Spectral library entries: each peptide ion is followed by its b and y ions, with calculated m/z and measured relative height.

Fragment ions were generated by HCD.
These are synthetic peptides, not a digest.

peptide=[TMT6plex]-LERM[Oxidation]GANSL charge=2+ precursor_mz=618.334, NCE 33
132.102 ... 14 <y1>
219.134 ... 69 <y2>
333.177 ... 22 <y3>
343.254 ... 42 <b1>
388.220 ... 29 <b4²⁺>
416.731 ... 8 <b5²⁺>
452.250 ... 13 <b6²⁺>
472.297 ... 72 <b2>
509.271 ... 68 <b7²⁺>
552.787 ... 100 <b8²⁺>
608.271 ... 9 <y6>
628.398 ... 26 <b3>
764.372 ... 22 <y7>
893.415 ... 19 <y8>
903.492 ... 10 <b6>
1017.535 ... 65 <b7>

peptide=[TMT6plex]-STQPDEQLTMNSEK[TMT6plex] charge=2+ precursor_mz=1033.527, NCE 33
317.202 ... 27 <b1>
376.276 ... 62 <y1>
418.250 ... 42 <b2>
505.318 ... 18 <y2>
546.308 ... 100 <b3>
592.350 ... 31 <y3>
706.393 ... 35 <y4>
758.388 ... 66 <b5>
760.877 ... 6 <y11²⁺>
837.434 ... 30 <y5>
887.431 ... 20 <b6>
938.481 ... 41 <y6>
1015.489 ... 40 <b7>
1051.566 ... 23 <y7>
1128.573 ... 19 <b8>
1179.624 ... 12 <y8>
1229.621 ... 8 <b9>
1308.667 ... 24 <y9>
1474.704 ... 6 <b11>
1520.746 ... 36 <y11>

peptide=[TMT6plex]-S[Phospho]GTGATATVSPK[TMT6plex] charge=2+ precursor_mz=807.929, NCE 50
376.276 ... 69 <y1>
397.169 ... 13 <b1>
473.328 ... 100 <y2>
560.361 ... 27 <y3>
659.429 ... 4 <y4>
683.296 ... 4 <b5>

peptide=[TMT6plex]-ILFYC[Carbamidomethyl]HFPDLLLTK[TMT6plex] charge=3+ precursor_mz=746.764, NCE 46
343.254 ... 47 <b1>
376.276 ... 24 <y1>
456.338 ... 68 <b2>
477.323 ... 34 <y2>
532.283 ... 2 <b6²⁺>
590.407 ... 25 <y3>
603.407 ... 100 <b3>
703.492 ... 10 <y4>
766.470 ... 49 <b4>
816.576 ... 5 <y5>
926.501 ... 27 <b5>
931.603 ... 2 <y6>
1028.655 ... 6 <y7>
1063.560 ... 1 <b6>

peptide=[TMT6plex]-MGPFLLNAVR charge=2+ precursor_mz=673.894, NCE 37
175.119 ... 95 <y1>
274.187 ... 10 <y2>
345.224 ... 10 <y3>
361.211 ... 60 <b1>
418.232 ... 40 <b2>
459.267 ... 10 <y4>
572.352 ... 15 <y5>
662.353 ... 65 <b4>
685.436 ... 10 <y6>
775.437 ... 100 <b5>
888.521 ... 35 <b6>
929.557 ... 35 <y8>
986.578 ... 80 <y9>
1002.564 ... 30 <b7>
1073.602 ... 25 <b8>
1172.670 ... 20 <b9>

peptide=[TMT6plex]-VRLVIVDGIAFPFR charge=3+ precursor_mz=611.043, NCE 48
175.119 ... 100 <y1>
210.124 ... 4 <y3²⁺>
243.174 ... 80 <b2²⁺>
299.716 ... 24 <b3²⁺>
322.187 ... 9 <y2>
329.239 ... 20 <b1>
349.250 ... 37 <b4²⁺>
404.229 ... 2 <y7²⁺>
405.792 ... 20 <b5²⁺>
419.240 ... 54 <y3>
455.326 ... 11 <b6²⁺>
485.340 ... 15 <b2>
512.839 ... 81 <b7²⁺>
541.350 ... 76 <b8²⁺>
566.309 ... 23 <y4>
597.892 ... 19 <b9²⁺>
633.411 ... 11 <b10²⁺>
637.346 ... 41 <y5>
697.492 ... 21 <b4>
750.430 ... 5 <y6>
807.451 ... 55 <y7>
810.576 ... 11 <b5>
909.645 ... 2 <b6>
922.478 ... 18 <y8>
1021.547 ... 9 <y9>
1024.672 ... 21 <b7>
1081.693 ... 30 <b8>
1134.631 ... 4 <y10>
1194.777 ... 2 <b9>

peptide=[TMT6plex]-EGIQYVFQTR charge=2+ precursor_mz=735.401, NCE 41
175.119 ... 63 <y1>
276.167 ... 13 <y2>
359.213 ... 33 <b1>
404.225 ... 6 <y3>
416.234 ... 45 <b2>
529.318 ... 47 <b3>
551.294 ... 16 <y4>
650.362 ... 11 <y5>
657.377 ... 100 <b4>
813.425 ... 10 <y6>
820.440 ... 64 <b5>
919.509 ... 27 <b6>
941.484 ... 11 <y7>
1054.568 ... 6 <y8>
1066.577 ... 8 <b7>
1111.589 ... 22 <y9>
1194.636 ... 2 <b8>
1295.683 ... 9 <b9>

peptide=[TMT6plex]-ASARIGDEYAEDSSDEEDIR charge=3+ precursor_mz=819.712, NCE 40
175.119 ... 34 <y1>
288.203 ... 100 <y2>
301.207 ... 4 <b1>
308.192 ... 5 <b4²⁺>
388.239 ... 4 <b2>
393.245 ... 2 <b6²⁺>
403.230 ... 3 <y3>
450.759 ... 34 <b7²⁺>
459.276 ... 5 <b3>
515.280 ... 9 <b8²⁺>
532.273 ... 4 <y4>
596.812 ... 5 <b9²⁺>
615.378 ... 1 <b4>
632.330 ... 5 <b10²⁺>
661.315 ... 13 <y5>
696.852 ... 7 <b11²⁺>
754.365 ... 20 <b12²⁺>
776.342 ... 2 <y6>
797.881 ... 4 <b13²⁺>
841.397 ... 2 <b14²⁺>
863.374 ... 3 <y7>
898.910 ... 10 <b15²⁺>
900.510 ... 5 <b7>
950.406 ... 15 <y8>
963.432 ... 3 <b16²⁺>
1029.553 ... 2 <b8>
1065.433 ... 5 <y9>
1085.467 ... 4 <b18²⁺>
1194.476 ... 4 <y10>
1263.653 ... 1 <b10>
1265.513 ... 4 <y11>
1392.696 ... 1 <b11>
1428.576 ... 2 <y12>
1507.723 ... 1 <b12>
1557.619 ... 2 <y13>

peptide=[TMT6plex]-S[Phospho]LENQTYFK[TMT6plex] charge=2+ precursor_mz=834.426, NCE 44
376.276 ... 100 <y1>
397.169 ... 27 <b1>
523.344 ... 69 <y2>
686.407 ... 34 <y3>
787.455 ... 26 <y4>
915.514 ... 6 <y5>
1029.557 ... 5 <y6>

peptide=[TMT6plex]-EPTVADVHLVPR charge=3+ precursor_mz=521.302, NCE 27
175.119 ... 3 <y1>
272.172 ... 13 <y2>
311.195 ... 83 <y5²⁺>
359.213 ... 9 <b1>
360.729 ... 100 <y6²⁺>
371.240 ... 26 <y3>
418.243 ... 8 <y7²⁺>
453.761 ... 8 <y8²⁺>
484.324 ... 54 <y4>
539.790 ... 42 <b8²⁺>
557.313 ... 12 <b3>
596.332 ... 13 <b9²⁺>
602.346 ... 6 <y11²⁺>
621.383 ... 23 <y5>
645.866 ... 5 <b10²⁺>
656.382 ... 10 <b4>
720.452 ... 2 <y6>
727.419 ... 3 <b5>
835.478 ... 4 <y7>
842.446 ... 39 <b6>
906.516 ... 3 <y8>
941.514 ... 15 <b7>

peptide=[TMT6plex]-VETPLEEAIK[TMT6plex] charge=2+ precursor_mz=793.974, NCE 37
329.239 ... 55 <b1>
376.276 ... 89 <y1>
458.281 ... 100 <b2>
489.360 ... 32 <y2>
514.813 ... 1 <y7²⁺>
559.329 ... 63 <b3>
560.397 ... 34 <y3>
656.382 ... 3 <b4>
689.440 ... 25 <y4>
769.466 ... 16 <b5>
818.482 ... 17 <y5>
898.508 ... 22 <b6>
931.566 ... 5 <y6>
1027.551 ... 24 <b7>
1028.619 ... 44 <y7>
1098.588 ... 20 <b8>
1129.667 ... 9 <y8>
1211.672 ... 7 <b9>
1258.709 ... 9 <y9>

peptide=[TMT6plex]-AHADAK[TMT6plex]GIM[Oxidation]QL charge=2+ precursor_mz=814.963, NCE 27
260.160 ... 3 <y2>
301.207 ... 31 <b1>
407.196 ... 8 <y3>
438.266 ... 25 <b2>
509.303 ... 19 <b3>
526.816 ... 25 <b6²⁺>
555.327 ... 6 <b7²⁺>
611.869 ... 39 <b8²⁺>
624.330 ... 100 <b4>
664.863 ... 23 <y10²⁺>
685.387 ... 38 <b9²⁺>
695.367 ... 9 <b5>
749.416 ... 60 <b10²⁺>
934.559 ... 6 <y6>
1005.596 ... 57 <y7>
1052.625 ... 5 <b6>
1120.623 ... 11 <y8>
1191.661 ... 11 <y9>
1222.731 ... 6 <b8>
1328.719 ... 15 <y10>